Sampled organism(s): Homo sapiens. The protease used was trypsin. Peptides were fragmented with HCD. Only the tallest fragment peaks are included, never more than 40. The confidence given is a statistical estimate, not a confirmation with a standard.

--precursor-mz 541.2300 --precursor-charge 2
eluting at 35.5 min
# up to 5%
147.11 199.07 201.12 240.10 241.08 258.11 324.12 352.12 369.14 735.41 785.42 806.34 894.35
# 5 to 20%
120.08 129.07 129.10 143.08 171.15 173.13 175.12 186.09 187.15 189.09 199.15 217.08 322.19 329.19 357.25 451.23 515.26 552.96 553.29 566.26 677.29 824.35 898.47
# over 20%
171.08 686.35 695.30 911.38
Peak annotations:
911.38 y7
171.08 b1
695.30 y5
143.08 a1
322.19 y2
824.35 y6
451.23 y3
566.26 y4
175.12 y1
189.09 internal SE-CO
217.08 internal SE
120.08 imm F
677.29 y5-H2O
240.10 b2-H2O
199.07 internal SE-H2O
258.11 b2
369.14 b3-H2O
241.08 b2-NH3
894.35 y7-NH3
806.34 y6-H2O
Candidate sequences: {"[Acetyl]-QSEEDEFR": "confident"}
Chemical formula: C44H64N12O20
Theoretical neutral mass: 1080.4360 Da
Precursor mass error: +8.7 ppm
Matched intensity: 64%